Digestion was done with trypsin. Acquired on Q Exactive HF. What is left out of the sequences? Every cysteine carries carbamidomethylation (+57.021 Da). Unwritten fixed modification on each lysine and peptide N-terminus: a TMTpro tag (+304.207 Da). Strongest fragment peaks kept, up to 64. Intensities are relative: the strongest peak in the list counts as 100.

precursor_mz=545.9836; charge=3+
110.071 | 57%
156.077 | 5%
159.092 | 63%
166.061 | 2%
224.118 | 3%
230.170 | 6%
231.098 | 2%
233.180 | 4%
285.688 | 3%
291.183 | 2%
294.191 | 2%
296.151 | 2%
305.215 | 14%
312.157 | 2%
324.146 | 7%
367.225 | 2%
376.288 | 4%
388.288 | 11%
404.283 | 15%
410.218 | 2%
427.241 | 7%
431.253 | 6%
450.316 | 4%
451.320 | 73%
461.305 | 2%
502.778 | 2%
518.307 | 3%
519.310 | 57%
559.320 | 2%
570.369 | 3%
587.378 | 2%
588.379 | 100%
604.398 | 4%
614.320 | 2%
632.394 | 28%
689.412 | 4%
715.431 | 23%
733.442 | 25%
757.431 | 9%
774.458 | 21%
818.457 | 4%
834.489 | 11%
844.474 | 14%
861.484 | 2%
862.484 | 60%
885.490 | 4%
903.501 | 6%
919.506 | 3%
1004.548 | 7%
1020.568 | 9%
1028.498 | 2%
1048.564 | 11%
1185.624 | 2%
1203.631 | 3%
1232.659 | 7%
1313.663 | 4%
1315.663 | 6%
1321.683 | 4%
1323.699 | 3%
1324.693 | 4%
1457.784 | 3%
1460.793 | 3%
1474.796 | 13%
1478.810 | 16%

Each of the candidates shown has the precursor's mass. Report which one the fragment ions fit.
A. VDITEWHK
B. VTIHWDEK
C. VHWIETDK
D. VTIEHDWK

Answer: A
A count of matched b and y ions gives 15 for A, 4 for B, 4 for C and 4 for D.

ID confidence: confident, 99%
Marked peaks: {"110.071": "H immonium", "159.092": "W immonium", "231.098": "int TE", "296.151": "int WH-CO", "305.215": "whole tag", "324.146": "int WH", "376.288": "a(1)", "404.283": "b(1)", "451.320": "y(1)", "502.778": "y(5)²⁺", "519.310": "b(2)", "559.320": "y(6)²⁺", "570.369": "y(2)-H2O", "588.379": "y(2)", "604.398": "a(3)", "632.394": "b(3)", "715.431": "b(4)-H2O", "733.442": "b(4)", "757.431": "y(3)-NH3", "774.458": "y(3)", "834.489": "a(5)", "844.474": "b(5)-H2O", "862.484": "b(5)", "885.490": "y(4)-H2O", "903.501": "y(4)", "1004.548": "y(5)", "1020.568": "a(6)", "1048.564": "b(6)", "1185.624": "b(7)", "1232.659": "y(7)"}